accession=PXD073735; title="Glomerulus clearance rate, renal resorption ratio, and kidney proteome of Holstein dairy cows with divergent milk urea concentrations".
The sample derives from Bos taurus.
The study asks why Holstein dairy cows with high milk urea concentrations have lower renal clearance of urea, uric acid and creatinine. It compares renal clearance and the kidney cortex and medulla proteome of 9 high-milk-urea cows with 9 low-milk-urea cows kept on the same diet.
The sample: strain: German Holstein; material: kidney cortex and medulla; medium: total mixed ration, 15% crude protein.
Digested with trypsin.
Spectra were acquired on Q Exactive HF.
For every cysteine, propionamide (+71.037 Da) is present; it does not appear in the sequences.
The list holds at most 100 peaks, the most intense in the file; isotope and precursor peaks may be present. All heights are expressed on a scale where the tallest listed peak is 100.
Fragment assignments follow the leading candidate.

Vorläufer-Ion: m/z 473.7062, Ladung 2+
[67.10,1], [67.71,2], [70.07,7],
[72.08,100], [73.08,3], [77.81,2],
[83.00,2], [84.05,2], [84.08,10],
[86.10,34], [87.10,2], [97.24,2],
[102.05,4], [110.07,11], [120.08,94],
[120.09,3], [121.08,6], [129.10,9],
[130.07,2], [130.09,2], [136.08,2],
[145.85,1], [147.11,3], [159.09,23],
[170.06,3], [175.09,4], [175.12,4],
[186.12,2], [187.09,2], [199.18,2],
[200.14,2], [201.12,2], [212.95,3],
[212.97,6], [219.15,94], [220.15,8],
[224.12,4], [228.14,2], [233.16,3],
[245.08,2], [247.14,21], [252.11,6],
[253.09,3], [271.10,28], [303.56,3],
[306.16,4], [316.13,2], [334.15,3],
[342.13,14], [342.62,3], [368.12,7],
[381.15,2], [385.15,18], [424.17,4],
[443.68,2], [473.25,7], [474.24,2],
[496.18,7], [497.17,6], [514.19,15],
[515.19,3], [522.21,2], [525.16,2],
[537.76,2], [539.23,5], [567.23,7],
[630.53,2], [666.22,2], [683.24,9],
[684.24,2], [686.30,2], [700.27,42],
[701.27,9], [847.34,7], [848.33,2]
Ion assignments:
ion	m/z
y2 +HD	271.10
y3 +N	385.15
y4 +E	514.19
y5 +W	700.27
y6 +F	847.34
y6^2+	424.17
b2 +VF	247.14
y2-18	253.09
y3-17	368.12
y4-18	496.18
y4-17	497.17
y5-17	683.24
y5-17^2+	342.13
a2	219.15
int(NH-28)	224.12
int(NH)	252.11
int(FW-28)	306.16
int(WE)	316.13
int(FW)	334.15
int(ENH)	381.15
int(WENH)	567.23
imm V	72.08
imm E-18	84.05
imm E	102.05
imm H	110.07
imm F	120.08
imm W	159.09
imm V 13C	73.08
imm F 13C	121.08
a2 13C	220.15
y5-17^2+ 13C	342.62
y4 13C	515.19
y5-17 13C	684.24
y5 13C	701.27
Interpretation: VFWENHD, 0.99
Mods: none
Theoretical neutral mass: 945.3981 Da
Error: -0.2 ppm
Explained intensity: 79%
Protein match: Mitochondrial peptide methionine sulfoxide reductase (MSRA, P54149)
Protein positions: 134-140
Species: Bos taurus
Precursor neutral mass: 945.398 Da
Termini: one end was not made by the enzyme